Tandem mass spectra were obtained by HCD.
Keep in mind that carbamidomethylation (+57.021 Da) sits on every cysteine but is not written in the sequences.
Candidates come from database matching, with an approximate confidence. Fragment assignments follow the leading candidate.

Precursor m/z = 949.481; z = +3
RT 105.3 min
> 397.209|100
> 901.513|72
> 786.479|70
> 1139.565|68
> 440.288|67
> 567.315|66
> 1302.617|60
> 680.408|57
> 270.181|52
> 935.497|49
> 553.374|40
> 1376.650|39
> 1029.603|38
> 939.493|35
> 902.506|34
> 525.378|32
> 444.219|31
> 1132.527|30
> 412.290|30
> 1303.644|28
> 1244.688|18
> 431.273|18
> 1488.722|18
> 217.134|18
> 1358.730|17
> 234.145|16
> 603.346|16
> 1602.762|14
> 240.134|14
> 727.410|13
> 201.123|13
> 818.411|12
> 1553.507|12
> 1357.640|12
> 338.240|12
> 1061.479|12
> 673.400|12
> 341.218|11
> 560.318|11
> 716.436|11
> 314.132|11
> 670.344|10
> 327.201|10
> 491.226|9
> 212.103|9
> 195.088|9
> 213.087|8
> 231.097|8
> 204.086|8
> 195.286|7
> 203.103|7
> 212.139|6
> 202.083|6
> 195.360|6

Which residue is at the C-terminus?
Arginine, i.e. R.

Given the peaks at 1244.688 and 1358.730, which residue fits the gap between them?
Difference 114.042, in line with asparagine (N) (residue mass 114.043).

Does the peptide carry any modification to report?
No, nothing to report.

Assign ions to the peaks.
* 431.273 = y3+
* 560.318 = y4+
* 673.400 = y5+
* 727.410 = b7+
* 786.479 = y6+
* 901.513 = y7+
* 939.493 = b9+
* 1029.603 = y8+
* 1139.565 = b11+
* 1244.688 = y10+
* 1302.617 = b12+
* 1358.730 = y11+
* 1488.722 = b13+
* 1602.762 = b14+

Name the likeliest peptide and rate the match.
#1 AVTELGRPDAEYWNSQKDLLEQKR (fairly confident)

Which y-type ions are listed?
y3, y4, y5, y6, y7, y8, y10 and y11.

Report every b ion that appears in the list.
b7, b9, b11, b12, b13 and b14.

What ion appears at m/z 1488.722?
Peak m/z 1488.722 -> b13+: the first 13 residues (AVTELGRPDAEYW), charge 1+.